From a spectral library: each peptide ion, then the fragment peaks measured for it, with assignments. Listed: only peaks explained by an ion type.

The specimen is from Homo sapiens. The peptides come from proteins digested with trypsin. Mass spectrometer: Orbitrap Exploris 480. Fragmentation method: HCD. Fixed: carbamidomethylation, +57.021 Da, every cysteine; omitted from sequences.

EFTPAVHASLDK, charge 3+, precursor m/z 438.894
120.081 = 62 immonium F
129.102 = 20 y1-H2O
130.086 = 12 y1-NH3
147.113 = 21 y1
249.123 = 25 a2
259.108 = 10 b2-H2O
262.140 = 10 y2
268.165 = 6 int(PAV)
270.145 = 6 int(TPA)
313.175 = 34 y9 3+
335.679 = 13 y6 2+
346.858 = 6 y10 3+
360.155 = 15 b3-H2O
375.224 = 7 y3
385.213 = 14 y7 2+
420.732 = 18 y8 2+
462.256 = 11 y4
469.259 = 100 y9 2+
519.782 = 28 y10 2+
533.293 = 19 y5
670.352 = 27 y6
769.418 = 14 y7
840.455 = 13 y8
Match confidence: near certain, 99%